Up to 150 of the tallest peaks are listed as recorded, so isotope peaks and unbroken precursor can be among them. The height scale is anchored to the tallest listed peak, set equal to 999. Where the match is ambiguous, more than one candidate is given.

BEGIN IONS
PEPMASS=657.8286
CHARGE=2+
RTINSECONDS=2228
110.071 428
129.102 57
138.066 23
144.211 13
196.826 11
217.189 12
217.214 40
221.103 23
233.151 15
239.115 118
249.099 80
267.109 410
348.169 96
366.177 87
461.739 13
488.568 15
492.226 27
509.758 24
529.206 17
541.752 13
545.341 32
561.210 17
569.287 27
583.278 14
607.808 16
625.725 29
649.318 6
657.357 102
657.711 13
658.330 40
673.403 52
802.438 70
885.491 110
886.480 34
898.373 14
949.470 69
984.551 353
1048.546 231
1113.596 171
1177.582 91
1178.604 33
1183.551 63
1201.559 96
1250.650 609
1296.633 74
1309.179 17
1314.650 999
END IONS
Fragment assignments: 233.151 y2, 545.341 y5, 673.403 y6, 802.438 y7, 949.470 y8, 1048.546 y9, 1177.582 y10, 267.109 b2, 366.177 b3, 492.226 b8^2, 541.752 b9^2, 1183.551 b10, 984.551 y9-CH4SO, 1113.596 y10-CH4SO, 249.099 b2-H2O, 348.169 b3-H2O, 583.278 b10-H2O^2, 239.115 a2, 649.318 parent-NH3^2, 1314.650 parent, 110.071 imm(H)
Plausible peptides:
1. HEVM(+15.99)EQGRVTI (0.99)
Modifications: oxidation on M4 | Chemical formula: C54H91N17O19S | Error: +2.2 ppm | Matched intensity: 70% | Bond coverage: 9 of 10 | Protein match: DNA replication licensing factor MCM3 (MCM3, P25205) | Position in protein: 423-433 | Taxon: Homo sapiens | Stretches of unproven order: G7-R8

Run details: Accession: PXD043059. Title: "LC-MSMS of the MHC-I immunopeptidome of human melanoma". Source organism: Homo sapiens. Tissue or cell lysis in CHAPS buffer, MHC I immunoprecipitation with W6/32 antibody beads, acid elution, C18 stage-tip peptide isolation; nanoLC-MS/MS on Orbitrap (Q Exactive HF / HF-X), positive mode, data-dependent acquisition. Recorded for this sample: extract: MHC class I immunoprecipitated peptides. Data were acquired on peptides that had not been treated with a protease.